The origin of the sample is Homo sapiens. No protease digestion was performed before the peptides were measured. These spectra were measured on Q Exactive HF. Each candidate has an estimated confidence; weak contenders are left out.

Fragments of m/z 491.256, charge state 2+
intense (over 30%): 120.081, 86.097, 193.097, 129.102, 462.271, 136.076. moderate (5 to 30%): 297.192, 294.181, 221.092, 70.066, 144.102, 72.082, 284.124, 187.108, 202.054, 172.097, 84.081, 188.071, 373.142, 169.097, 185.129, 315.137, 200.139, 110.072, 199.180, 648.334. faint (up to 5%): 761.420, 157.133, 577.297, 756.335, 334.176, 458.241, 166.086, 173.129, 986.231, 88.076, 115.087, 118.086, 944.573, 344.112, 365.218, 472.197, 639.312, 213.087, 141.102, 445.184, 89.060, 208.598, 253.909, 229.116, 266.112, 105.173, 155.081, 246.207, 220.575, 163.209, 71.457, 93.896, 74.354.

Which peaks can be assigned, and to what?
mz,ion
166.086,y1 +F
294.181,y2 +K
365.218,y3 +A
462.271,y4 +P
577.297,y5 +D
648.334,y6 +A
761.420,y7 +L
221.092,b2 +GY
334.176,b3 +L
193.097,a2
141.102,PA-CO internal
157.133,LA-CO internal
169.097,PA internal
185.129,LA internal
200.139,AK internal
213.087,DP internal
284.124,ADP internal
297.192,PAK internal
70.066,P immonium
84.081,K-NH3 immonium
86.097,L/I immonium
120.081,F immonium
136.076,Y immonium

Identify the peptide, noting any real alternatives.
GYLADPAKF (confidence 99%)

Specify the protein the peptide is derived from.
Large ribosomal subunit protein uL15m (MRPL15, Q9P015), residues 221 to 229.

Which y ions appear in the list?
y1, y2, y3, y4, y5, y6 and y7.

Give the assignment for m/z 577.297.
The identity of the m/z 577.297 peak is y5: the last 5 residues (DPAKF), charge 1+.